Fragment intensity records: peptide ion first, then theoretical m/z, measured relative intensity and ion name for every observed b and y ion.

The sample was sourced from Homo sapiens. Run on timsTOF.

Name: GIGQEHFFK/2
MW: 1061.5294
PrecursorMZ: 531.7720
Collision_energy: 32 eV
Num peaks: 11
294.181 26 y2
356.193 15 b4
441.250 24 y3
578.309 17 y4
622.294 13 b6
707.351 23 y5
769.363 6 b7
835.410 16 y6
892.431 100 y7
916.431 5 b8
1005.515 12 y8

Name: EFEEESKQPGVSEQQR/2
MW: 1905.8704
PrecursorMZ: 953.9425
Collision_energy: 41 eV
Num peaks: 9
664.246 39 b5
751.278 39 b6
803.401 92 y7
879.373 66 b7
900.453 75 y8
1007.432 65 b8
1028.512 85 y9
1156.607 100 y10
1604.708 38 b14

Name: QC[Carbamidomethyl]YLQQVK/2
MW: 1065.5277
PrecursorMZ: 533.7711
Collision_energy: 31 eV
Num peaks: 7
289.096 50 b2
374.240 100 y3
502.298 79 y4
615.382 34 y5
778.446 48 y6
821.361 38 b6
938.476 23 y7